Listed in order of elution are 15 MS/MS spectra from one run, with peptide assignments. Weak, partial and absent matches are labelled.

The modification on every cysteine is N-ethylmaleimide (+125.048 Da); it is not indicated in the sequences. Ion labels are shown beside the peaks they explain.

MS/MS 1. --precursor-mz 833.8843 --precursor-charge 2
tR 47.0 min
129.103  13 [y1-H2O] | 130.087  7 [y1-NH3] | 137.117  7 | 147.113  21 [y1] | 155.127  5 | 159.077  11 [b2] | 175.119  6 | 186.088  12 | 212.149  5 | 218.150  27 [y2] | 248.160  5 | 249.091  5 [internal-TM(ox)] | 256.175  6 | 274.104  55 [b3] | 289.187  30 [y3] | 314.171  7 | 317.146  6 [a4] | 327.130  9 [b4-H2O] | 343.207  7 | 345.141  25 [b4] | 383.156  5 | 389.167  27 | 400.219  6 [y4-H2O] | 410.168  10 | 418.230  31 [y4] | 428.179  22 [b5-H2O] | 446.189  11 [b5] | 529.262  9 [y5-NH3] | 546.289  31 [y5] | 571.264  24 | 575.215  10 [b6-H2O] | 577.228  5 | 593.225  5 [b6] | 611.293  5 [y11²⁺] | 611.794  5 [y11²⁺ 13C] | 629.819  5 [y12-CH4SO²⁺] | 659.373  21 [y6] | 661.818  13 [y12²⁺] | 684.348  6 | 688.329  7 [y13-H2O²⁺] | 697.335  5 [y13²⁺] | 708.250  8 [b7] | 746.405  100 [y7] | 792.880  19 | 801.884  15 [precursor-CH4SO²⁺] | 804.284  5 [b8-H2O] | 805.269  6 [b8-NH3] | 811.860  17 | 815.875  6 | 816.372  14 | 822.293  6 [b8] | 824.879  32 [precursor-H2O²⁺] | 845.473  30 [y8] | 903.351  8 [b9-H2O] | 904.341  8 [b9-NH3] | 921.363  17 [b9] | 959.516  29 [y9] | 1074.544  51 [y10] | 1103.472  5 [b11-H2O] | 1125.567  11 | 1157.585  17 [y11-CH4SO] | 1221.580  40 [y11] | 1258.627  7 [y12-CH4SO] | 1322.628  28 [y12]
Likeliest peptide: TGDATM(ox)DNVSLQEAAK - 99%
Error: +1.5 ppm
Matched intensity: 80%
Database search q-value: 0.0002

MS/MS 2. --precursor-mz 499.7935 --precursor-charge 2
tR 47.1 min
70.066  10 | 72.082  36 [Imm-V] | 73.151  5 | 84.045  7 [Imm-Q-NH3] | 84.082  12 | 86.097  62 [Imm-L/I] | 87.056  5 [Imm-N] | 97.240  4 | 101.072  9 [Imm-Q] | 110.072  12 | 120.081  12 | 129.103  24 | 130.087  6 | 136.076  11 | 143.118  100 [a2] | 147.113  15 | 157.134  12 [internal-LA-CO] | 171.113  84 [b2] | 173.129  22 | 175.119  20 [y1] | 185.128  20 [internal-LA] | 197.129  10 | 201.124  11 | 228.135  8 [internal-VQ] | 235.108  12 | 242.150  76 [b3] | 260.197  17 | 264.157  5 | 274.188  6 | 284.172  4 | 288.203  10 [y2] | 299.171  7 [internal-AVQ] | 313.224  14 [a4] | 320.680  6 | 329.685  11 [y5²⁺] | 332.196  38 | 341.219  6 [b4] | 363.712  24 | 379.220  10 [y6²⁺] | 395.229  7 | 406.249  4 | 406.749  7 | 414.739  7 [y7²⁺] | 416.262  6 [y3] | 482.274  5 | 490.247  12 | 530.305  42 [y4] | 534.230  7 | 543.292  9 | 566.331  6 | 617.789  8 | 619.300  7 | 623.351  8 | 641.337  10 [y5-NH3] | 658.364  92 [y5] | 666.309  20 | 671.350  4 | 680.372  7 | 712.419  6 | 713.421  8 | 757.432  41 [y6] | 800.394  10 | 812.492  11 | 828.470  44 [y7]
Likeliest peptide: GLAVQNQLR - 99%
Error: +5.6 ppm
Matched intensity: 64%
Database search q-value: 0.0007
Source protein: Protein Aatf (Aatf, Q9VM95)

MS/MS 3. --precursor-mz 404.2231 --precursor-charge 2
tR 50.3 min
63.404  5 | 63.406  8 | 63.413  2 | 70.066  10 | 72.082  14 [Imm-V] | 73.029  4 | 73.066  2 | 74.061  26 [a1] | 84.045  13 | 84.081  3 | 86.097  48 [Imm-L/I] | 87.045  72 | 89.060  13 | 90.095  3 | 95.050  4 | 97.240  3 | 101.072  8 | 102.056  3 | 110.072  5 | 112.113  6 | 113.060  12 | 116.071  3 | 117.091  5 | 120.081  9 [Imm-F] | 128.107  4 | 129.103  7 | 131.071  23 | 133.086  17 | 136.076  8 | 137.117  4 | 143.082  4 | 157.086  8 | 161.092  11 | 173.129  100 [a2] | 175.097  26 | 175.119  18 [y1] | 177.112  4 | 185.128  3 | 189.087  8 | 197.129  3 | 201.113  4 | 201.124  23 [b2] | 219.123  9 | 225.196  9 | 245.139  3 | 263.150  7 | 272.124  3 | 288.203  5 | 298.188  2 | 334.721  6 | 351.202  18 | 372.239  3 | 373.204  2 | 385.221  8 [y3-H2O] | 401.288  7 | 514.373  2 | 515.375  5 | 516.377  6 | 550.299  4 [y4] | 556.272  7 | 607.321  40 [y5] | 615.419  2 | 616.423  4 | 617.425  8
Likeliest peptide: TVGFIDR - 80%

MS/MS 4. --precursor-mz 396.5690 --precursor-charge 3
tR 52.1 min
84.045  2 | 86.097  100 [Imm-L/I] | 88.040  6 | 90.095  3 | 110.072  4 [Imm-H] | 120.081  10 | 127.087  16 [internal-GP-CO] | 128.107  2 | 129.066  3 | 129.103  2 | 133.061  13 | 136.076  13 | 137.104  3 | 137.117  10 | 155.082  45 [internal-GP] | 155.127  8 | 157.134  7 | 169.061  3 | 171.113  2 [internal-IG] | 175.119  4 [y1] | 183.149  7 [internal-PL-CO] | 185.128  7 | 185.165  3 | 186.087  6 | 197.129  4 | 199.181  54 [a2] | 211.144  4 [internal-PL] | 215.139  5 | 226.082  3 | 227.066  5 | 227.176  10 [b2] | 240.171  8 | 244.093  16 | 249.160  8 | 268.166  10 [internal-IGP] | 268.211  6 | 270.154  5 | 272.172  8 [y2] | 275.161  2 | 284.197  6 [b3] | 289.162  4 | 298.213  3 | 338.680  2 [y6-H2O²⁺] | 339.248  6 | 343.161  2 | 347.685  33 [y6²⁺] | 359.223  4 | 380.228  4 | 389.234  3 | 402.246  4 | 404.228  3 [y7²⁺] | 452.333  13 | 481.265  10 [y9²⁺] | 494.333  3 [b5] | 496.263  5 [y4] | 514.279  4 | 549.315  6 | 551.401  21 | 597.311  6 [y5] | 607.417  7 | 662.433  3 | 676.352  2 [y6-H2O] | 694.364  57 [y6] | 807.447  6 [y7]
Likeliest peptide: LIGPLPTSHPR - 99%
Error: +2.5 ppm
Matched intensity: 62%
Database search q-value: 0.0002

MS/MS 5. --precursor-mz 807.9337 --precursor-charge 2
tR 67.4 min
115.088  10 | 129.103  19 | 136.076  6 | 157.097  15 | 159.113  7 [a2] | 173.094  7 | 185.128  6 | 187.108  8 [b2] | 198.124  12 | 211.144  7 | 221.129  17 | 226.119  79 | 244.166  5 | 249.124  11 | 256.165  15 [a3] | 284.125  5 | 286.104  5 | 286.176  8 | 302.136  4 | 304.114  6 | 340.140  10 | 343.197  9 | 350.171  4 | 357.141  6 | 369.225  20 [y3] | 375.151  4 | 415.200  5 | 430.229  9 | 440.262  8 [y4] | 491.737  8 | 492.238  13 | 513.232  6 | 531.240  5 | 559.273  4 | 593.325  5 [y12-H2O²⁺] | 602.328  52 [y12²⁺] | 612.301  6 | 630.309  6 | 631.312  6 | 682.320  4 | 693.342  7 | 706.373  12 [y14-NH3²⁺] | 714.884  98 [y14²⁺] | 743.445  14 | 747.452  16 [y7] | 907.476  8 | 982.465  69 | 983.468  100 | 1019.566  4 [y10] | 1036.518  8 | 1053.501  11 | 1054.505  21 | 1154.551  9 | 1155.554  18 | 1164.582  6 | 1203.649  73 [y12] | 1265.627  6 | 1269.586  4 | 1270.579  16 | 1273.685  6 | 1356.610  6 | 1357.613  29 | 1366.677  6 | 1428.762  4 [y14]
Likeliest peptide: SVPQPSGNTPPIAPPR - 90%
Error: +0.2 ppm
Matched intensity: 32%
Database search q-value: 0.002
Source protein: Protein Tube (tub, P22812)

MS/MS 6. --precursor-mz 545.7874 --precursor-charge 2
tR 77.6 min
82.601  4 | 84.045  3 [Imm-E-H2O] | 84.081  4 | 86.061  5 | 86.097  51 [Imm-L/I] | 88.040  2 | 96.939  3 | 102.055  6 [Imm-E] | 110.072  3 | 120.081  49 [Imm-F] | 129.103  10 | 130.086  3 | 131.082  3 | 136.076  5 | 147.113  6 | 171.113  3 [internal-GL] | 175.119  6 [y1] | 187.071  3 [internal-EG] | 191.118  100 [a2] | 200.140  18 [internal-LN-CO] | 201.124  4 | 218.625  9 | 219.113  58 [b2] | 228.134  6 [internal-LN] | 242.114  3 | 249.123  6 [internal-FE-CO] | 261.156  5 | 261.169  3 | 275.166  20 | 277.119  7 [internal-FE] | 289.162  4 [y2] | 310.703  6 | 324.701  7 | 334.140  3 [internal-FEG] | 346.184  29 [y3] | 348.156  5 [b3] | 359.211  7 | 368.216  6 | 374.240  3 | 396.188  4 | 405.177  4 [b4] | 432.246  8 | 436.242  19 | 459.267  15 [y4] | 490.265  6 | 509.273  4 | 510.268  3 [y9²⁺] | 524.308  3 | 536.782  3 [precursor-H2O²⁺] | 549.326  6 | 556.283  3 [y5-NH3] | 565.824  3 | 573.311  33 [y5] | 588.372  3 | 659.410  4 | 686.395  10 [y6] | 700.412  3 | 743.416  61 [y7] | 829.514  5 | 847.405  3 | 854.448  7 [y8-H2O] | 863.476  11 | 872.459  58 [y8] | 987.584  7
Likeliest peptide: AFEGLNLGNR - 99%
Error: +3.2 ppm
Matched intensity: 72%
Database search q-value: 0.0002
Source protein: procollagen-proline 4-dioxygenase (PH4alphaEFB, Q9VA69)

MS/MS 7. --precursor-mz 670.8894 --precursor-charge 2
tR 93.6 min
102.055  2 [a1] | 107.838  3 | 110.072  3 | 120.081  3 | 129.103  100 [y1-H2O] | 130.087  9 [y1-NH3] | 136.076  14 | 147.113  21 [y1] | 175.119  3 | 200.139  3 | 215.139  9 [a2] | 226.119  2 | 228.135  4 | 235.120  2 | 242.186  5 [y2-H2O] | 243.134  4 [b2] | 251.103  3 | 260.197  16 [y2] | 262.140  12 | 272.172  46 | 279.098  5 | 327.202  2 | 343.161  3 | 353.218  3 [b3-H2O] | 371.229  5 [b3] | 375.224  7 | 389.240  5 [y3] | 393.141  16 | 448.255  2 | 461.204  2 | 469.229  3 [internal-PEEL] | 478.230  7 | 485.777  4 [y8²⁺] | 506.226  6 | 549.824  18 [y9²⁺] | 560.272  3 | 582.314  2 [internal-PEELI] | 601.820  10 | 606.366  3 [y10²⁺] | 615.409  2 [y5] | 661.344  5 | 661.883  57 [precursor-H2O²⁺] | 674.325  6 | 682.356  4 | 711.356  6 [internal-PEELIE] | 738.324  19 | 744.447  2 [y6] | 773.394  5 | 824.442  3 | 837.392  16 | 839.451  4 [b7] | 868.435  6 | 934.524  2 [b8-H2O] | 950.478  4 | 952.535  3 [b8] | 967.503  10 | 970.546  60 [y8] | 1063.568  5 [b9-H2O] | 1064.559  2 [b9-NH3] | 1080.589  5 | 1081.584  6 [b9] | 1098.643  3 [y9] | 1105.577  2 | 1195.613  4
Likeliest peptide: ELKPEELIEIK - 99%
Error: +3.3 ppm
Matched intensity: 59%
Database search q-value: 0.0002
Source protein: Pre-mRNA-processing factor 19 (Prp19, Q7KLW9)
Apparently also in the isolation window: YDNLVGM(ox)FDPR (2+), giving y1 175.119, y2 272.172, b2 279.098, b3 393.141, b4 506.226, y6 738.324, y7 837.392, y8 950.478

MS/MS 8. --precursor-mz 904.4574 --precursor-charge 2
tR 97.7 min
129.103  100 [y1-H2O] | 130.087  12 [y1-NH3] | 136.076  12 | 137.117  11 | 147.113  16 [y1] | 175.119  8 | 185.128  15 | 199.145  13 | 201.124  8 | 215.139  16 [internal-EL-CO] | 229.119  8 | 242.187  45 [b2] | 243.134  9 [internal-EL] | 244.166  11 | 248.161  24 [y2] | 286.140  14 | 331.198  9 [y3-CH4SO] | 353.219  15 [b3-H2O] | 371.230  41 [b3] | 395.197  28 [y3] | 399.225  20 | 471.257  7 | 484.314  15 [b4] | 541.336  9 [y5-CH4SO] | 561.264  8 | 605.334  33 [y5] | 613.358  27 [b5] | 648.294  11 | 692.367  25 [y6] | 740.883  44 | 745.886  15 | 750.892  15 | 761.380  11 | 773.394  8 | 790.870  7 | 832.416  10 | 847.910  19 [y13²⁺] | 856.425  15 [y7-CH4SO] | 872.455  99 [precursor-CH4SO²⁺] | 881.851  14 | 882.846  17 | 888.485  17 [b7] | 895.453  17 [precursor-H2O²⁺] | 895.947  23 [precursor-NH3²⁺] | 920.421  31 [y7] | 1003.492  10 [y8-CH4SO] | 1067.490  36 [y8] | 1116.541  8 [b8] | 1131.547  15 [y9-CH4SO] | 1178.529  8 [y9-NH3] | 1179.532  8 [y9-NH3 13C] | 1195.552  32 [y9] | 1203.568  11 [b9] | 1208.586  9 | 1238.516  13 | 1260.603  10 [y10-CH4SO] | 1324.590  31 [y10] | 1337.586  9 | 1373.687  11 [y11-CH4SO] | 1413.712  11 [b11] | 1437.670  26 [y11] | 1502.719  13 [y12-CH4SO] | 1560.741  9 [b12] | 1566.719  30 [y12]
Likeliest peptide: LKELEQFCSPIM(ox)TK - 99%
Error: +5.9 ppm
Matched intensity: 74%
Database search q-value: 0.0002
Source protein: Heat shock protein 68 (Hsp68, O97125)

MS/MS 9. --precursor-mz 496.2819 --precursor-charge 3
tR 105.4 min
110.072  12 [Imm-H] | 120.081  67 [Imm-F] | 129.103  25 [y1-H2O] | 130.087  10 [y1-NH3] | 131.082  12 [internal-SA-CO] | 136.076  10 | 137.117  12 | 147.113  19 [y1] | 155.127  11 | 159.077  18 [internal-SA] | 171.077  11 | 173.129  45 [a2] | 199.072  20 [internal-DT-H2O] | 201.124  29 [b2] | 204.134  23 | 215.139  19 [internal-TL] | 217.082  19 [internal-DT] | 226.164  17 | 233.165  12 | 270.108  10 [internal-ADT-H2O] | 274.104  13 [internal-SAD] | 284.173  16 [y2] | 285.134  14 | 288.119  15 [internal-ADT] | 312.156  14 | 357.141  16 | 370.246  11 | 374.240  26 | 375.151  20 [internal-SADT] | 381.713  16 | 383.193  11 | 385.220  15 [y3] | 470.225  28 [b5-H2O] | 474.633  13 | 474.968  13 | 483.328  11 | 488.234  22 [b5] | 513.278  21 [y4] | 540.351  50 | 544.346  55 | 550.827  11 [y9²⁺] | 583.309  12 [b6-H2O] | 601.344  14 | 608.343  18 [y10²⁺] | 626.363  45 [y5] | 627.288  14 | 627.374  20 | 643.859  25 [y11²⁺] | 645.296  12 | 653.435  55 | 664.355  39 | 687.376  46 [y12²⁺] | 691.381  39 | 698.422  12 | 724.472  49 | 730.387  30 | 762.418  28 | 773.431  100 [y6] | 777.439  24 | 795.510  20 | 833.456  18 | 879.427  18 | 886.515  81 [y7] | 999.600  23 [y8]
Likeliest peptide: ISADTLLFLQTHK - 99%
Error: +3.2 ppm
Matched intensity: 53%
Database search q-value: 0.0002
Source protein: Ceramide transfer protein (cert, Q9Y128)

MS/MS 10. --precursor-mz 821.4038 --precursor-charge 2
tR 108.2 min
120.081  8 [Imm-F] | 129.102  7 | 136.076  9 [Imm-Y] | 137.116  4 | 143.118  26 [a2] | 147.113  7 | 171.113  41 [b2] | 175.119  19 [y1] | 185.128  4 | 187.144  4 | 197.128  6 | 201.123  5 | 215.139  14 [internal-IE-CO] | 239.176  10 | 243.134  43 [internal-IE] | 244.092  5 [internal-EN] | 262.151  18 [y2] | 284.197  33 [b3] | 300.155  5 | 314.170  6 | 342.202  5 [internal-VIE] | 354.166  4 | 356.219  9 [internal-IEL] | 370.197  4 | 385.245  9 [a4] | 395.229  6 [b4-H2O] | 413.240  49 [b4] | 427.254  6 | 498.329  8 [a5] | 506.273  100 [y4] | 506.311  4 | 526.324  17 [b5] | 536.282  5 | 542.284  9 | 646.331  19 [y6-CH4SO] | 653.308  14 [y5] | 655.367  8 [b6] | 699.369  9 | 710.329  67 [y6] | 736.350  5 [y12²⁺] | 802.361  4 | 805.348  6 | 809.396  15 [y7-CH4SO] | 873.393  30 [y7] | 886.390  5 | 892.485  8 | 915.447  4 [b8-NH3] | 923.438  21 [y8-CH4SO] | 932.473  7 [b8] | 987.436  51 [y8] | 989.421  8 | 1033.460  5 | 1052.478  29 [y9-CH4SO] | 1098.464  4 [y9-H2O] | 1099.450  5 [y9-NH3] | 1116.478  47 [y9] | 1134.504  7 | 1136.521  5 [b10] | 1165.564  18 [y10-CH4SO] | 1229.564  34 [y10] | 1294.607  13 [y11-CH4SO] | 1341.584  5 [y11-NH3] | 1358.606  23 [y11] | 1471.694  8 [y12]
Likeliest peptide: AVIELENYGM(ox)PFSR - 99%
Error: +3.8 ppm
Matched intensity: 86%
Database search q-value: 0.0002
Source protein: Succinate dehydrogenase [ubiquinone] flavoprotein subunit, mitochondrial (SdhA, Q94523)

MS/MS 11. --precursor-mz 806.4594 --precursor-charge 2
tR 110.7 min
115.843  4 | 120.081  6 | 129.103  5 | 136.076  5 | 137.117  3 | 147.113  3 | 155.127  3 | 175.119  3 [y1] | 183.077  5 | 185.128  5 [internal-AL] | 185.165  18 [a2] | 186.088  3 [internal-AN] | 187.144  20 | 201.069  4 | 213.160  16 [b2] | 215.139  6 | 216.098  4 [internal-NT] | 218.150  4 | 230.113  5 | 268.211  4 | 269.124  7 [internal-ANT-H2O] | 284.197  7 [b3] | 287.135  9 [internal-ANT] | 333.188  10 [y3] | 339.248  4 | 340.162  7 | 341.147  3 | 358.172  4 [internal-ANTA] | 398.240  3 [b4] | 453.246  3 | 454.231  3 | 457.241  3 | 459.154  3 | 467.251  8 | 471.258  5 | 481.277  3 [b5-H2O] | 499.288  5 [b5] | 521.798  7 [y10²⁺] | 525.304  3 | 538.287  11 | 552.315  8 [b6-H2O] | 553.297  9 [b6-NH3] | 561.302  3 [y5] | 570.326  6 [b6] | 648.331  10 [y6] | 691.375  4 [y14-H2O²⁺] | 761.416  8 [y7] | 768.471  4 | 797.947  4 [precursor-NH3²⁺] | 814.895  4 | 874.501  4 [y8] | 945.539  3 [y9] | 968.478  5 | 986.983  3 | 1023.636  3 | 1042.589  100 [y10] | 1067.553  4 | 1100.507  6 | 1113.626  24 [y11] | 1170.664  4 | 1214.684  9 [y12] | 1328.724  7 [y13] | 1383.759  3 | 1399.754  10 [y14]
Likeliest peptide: LVANTAPALLSLDGTR - 99%
Error: +3.1 ppm
Matched intensity: 66%
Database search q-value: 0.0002
Source protein: Poly(A) RNA polymerase, mitochondrial (MTPAP, O46102)

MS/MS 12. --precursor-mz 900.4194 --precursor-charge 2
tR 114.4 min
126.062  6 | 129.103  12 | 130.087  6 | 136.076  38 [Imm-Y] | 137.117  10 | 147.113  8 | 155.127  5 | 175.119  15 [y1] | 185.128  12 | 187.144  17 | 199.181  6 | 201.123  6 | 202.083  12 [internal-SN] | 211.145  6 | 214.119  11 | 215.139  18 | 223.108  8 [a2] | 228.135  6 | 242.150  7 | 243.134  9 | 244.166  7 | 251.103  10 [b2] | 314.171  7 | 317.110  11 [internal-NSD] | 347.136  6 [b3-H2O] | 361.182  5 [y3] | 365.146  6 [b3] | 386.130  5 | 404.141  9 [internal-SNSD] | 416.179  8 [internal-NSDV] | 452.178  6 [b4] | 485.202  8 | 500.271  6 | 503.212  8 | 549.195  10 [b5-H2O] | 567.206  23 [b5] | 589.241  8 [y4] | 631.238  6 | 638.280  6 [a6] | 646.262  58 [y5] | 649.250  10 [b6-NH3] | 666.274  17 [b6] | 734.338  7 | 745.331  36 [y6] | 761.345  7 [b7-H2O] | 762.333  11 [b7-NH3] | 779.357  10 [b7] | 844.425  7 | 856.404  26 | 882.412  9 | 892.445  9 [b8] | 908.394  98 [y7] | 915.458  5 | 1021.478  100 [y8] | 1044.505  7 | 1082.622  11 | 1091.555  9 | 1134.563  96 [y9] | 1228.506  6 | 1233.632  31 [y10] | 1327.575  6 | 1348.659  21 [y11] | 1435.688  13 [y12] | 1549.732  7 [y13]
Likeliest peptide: YSNSDVIIYVGCGER - 99%
Error: +2.6 ppm
Matched intensity: 71%
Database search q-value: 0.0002

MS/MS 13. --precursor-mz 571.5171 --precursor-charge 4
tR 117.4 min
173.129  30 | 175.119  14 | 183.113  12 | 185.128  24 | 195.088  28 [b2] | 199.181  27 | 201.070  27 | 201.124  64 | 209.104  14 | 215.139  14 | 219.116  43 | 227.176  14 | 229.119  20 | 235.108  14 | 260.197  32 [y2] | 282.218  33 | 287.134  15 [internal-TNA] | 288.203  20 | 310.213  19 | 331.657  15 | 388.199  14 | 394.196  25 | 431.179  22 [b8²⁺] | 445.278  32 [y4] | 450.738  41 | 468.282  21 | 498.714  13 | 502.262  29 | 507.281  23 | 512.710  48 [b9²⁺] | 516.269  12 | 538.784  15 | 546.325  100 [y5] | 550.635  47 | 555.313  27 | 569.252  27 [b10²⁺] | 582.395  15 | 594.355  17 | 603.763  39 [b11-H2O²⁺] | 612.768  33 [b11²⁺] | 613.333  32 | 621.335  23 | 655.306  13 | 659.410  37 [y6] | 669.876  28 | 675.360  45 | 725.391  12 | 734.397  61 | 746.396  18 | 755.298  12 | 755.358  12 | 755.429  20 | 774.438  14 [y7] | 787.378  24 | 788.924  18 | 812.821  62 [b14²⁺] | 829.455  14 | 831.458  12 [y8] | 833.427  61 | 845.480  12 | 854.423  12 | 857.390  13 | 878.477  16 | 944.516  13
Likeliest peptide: GHDDLADHYLSCGDLTNALK - 99%
Error: +5.2 ppm
Matched intensity: 30%
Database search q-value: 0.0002
Source protein: COP9 signalosome complex subunit 1b (CSN1b, Q9VVU5)

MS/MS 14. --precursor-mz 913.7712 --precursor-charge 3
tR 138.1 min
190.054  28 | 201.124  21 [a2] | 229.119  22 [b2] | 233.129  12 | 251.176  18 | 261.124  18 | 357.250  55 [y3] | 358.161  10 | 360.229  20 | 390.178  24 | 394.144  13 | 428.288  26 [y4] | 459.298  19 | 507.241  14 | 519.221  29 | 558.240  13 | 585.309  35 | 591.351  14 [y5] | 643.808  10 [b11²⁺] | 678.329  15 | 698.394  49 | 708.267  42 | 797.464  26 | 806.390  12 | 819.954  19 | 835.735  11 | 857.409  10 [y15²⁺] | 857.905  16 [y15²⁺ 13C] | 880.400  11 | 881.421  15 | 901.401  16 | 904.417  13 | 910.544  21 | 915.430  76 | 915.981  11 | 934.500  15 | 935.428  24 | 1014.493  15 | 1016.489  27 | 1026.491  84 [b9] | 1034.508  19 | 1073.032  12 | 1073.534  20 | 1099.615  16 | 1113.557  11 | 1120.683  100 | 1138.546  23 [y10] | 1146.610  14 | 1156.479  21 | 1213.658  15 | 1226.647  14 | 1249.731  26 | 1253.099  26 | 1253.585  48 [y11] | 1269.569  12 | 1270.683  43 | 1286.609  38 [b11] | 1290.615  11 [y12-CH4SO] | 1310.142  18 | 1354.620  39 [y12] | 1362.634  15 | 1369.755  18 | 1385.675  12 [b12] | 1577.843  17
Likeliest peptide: IDFVAHDDIPYVTDGM(ox)DDIYAPLK - 90%
Error: +4.8 ppm
Matched intensity: 28%
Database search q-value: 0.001
Source protein: choline-phosphate cytidylyltransferase (Pcyt1, Q7K4C7)

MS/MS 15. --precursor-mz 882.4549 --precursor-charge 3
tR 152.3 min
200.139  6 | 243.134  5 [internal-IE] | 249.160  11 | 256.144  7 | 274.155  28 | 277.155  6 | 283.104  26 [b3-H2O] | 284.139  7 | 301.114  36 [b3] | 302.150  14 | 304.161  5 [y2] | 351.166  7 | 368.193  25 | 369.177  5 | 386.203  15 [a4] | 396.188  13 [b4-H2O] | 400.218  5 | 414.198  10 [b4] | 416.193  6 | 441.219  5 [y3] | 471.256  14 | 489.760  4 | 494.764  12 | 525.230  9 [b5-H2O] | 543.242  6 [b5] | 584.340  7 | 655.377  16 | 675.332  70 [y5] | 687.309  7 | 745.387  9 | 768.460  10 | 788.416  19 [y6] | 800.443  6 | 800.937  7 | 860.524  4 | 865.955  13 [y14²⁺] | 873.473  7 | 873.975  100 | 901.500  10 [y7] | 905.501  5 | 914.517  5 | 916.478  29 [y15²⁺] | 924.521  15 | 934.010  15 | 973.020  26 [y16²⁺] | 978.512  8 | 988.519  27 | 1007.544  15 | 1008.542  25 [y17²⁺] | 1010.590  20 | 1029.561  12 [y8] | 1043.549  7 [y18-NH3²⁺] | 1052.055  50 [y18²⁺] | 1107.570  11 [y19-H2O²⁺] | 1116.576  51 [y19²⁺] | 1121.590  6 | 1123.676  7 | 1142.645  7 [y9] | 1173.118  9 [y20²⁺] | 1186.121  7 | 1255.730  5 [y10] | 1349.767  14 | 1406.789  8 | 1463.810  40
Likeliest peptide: EGNIESALTMTNELLQLLPHHER - 99%
Error: +5.7 ppm
Matched intensity: 48%
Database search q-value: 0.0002
Source protein: procollagen-proline 4-dioxygenase (PH4alphaEFB, Q9VA69)

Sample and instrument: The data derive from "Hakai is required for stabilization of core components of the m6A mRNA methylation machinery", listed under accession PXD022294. Species sampled: Drosophila melanogaster. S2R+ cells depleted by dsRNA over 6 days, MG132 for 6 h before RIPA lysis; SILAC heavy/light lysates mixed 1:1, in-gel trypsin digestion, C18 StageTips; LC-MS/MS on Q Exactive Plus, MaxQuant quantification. enzyme=trypsin. Spectra were recorded on Q Exactive Plus using HCD fragmentation.